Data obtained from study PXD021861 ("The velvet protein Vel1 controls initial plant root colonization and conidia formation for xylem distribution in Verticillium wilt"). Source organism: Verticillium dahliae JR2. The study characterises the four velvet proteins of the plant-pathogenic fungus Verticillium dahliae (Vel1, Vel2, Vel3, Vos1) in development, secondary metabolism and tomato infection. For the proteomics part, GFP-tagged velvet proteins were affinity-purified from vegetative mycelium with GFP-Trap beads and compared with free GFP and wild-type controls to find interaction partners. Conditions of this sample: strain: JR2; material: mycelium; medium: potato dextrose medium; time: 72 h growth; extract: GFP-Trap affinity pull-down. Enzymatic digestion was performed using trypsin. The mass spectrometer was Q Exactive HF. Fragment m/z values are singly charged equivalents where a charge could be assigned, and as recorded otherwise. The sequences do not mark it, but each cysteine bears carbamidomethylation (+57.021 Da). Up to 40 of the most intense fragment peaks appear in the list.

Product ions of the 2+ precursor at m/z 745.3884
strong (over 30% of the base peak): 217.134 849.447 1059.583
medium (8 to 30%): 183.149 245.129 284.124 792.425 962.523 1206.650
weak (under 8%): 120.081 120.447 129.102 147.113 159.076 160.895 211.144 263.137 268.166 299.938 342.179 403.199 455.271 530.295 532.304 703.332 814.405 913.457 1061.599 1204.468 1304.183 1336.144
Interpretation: DAPFPLGPYSQAVK
Probability: 0.99
Theoretical neutral mass: 1488.7613 Da
Precursor error: +0.6 ppm
Intensity explained: 91%
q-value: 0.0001
Organism: Verticillium dahliae
Peak assignments: 147.113 is y1+ | 532.304 is y5+ | 792.425 is y7+ | 849.447 is y8+ | 962.523 is y9+ | 1059.583 is y10+ | 530.295 is y10++ | 1206.650 is y11+ | 284.124 is b3+ | 129.102 is y1-H2O+ | 159.076 is a2+ | 183.149 is int PL-CO | 211.144 is int PL | 217.134 is int PF-CO | 245.129 is int PF | 268.166 is int PLG | 342.179 is int PFP | 120.081 is immonium F